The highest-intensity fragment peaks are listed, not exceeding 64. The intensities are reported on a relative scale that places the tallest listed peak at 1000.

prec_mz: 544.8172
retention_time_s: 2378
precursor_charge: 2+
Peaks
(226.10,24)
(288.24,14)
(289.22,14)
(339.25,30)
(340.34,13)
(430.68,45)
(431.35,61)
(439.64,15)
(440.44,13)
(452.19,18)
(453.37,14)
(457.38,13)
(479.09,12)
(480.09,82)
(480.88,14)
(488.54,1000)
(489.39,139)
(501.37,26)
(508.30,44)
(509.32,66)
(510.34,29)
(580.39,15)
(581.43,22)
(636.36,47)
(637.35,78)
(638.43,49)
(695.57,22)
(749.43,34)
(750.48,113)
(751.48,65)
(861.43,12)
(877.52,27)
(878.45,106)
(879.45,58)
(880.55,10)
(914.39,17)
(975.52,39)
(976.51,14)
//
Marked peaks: 488.54 -> y7++; 750.48 -> b6-NH3+; 751.48 -> b6-NH3+ isotope; 636.36 -> y4+; 508.30 -> y3+; 975.52 -> y7+; 581.43 -> b5+; 976.51 -> y7+ isotope
Suggested sequence: LLLLQWM(+15.99)R (confidence 90%) or LLLLQW(+15.99)MR (confidence 10%)
Positional isomers that this scan does not fully resolve.
Chemical formula: C51H85N13O11S; Precursor error: -1.3 ppm; Bond coverage: 3 of 7; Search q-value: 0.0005; Protein: Plectin (PLEC, Q15149); Protein positions: 426-433; Organism: Homo sapiens

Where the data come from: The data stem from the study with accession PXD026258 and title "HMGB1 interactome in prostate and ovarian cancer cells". The sample derives from Homo sapiens. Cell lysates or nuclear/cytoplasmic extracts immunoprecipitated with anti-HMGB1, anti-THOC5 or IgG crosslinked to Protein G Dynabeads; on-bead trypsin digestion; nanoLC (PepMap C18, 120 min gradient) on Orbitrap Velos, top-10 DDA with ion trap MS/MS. Recorded for this sample: material: cancer cells. Digested with trypsin. Instrument: LTQ Orbitrap Velos; fragmentation: CID. Expect fragment mass errors of up to 0.5 m/z.